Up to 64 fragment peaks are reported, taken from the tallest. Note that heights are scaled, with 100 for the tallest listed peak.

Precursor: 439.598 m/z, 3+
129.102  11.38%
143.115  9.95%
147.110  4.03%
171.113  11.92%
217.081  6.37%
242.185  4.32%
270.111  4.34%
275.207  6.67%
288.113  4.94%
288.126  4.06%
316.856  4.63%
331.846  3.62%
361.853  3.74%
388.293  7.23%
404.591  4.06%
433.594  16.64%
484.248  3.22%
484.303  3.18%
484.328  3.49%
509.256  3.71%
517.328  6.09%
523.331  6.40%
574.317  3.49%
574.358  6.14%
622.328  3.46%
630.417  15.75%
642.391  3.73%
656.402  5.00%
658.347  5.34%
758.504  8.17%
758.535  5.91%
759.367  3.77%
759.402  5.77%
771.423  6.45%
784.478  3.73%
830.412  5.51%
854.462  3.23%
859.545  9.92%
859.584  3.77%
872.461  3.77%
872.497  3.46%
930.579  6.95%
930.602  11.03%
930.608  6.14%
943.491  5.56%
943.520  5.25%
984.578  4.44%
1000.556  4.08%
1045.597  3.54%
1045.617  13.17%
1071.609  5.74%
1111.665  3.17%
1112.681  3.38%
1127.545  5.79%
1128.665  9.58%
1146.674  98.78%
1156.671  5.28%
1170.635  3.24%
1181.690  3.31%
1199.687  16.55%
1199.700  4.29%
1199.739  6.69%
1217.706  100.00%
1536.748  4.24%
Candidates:
1) VATDATKLEIKK, probability 99%
Intensity explained: 61% | Cleavages seen: 11 of 11 | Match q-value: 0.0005 | Measured neutral mass: 1315.772 Da | Order taken from the database: none
Identified fragments:
y1-H2O+	129.102
y1+	147.110
b2+	171.113
internal-TD	217.081
internal-KL	242.185
y2+	275.207
y3+	388.293
parent-H2O+++	433.594
y4+	517.328
y5+	630.417
y6+	758.504
y7+	859.545
y8+	930.602
y9+	1045.617
y10-H2O+	1128.665
y10+	1146.674
y11-H2O+	1199.700
y11+	1217.706

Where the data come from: Proteins were digested with trypsin. Acquired on Q Exactive HF.